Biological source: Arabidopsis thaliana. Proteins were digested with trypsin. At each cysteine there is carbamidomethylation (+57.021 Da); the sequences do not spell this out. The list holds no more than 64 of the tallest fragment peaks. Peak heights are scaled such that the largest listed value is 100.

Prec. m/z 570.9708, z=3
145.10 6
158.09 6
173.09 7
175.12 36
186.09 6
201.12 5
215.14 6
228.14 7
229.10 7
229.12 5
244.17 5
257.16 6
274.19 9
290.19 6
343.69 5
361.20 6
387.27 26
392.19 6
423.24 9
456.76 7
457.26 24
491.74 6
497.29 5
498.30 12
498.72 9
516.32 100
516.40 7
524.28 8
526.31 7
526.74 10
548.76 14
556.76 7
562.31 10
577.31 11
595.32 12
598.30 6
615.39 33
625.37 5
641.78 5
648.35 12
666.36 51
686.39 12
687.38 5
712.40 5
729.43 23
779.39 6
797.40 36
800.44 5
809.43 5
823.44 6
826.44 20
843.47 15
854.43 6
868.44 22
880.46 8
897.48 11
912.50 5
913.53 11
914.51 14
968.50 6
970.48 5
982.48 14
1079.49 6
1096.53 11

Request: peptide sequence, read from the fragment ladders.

The precursor ion (m/z 570.9708, charge 3+) has a neutral mass of 1709.891 Da.

In the y series, reading runs from the C-terminus and begins at water plus a proton (19.018):
y1 175.12: +156.10 = R
y2 274.19: +99.07 = V
y3 387.27: +113.08 = L/I
y4 516.32: +129.05 = E
y5 615.39: +99.07 = V
y6 729.43: +114.04 = N
y7 843.47: +114.04 = N
y8 914.51: +71.04 = A
The last y ion falls 796.39 short of MH+, which corresponds to a stretch of undetermined residues

In the b series, reading runs from the N-terminus and begins at a proton (1.007):
b2 173.09: +172.08 = a gap that fits A + T (order open)
b4 423.24: +250.15 = a gap that fits H + L/I (order open)
b5 524.28: +101.04 = T
b6 595.32: +71.04 = A
b7 666.36: +71.04 = A
b8 797.40: +131.04 = M
b9 868.44: +71.04 = A
b10 982.48: +114.04 = N
b11 1096.53: +114.05 = N

Partial sequence: <gap 172.08><gap 250.15>TAAMANNVELVR. Mass does not tell L from I, so L stands for either.

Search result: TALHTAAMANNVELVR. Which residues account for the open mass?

- TA: calculated 172.085, observed 172.08
- LH: calculated 250.143, observed 250.15
The peptide's calculated mass is 1709.888 Da.

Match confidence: very strong
Fragment ions:
  145.10 a2
  158.09 y1-NH3
  173.09 b2
  175.12 y1
  186.09 internal-AN
  201.12 internal-VE-CO
  229.10 internal-NN
  229.12 internal-VE
  257.16 y2-NH3
  274.19 y2
  387.27 y3
  423.24 b4
  491.74 b10++
  498.30 y4-H2O
  516.32 y4
  524.28 b5
  548.76 b11++
  577.31 b6-H2O
  595.32 b6
  598.30 b12++
  615.39 y5
  648.35 b7-H2O
  666.36 b7
  712.40 y6-NH3
  729.43 y6
  779.39 b8-H2O
  797.40 b8
  826.44 y7-NH3
  843.47 y7
  868.44 b9
  897.48 y8-NH3
  914.51 y8
  982.48 b10
  1079.49 b11-NH3
  1096.53 b11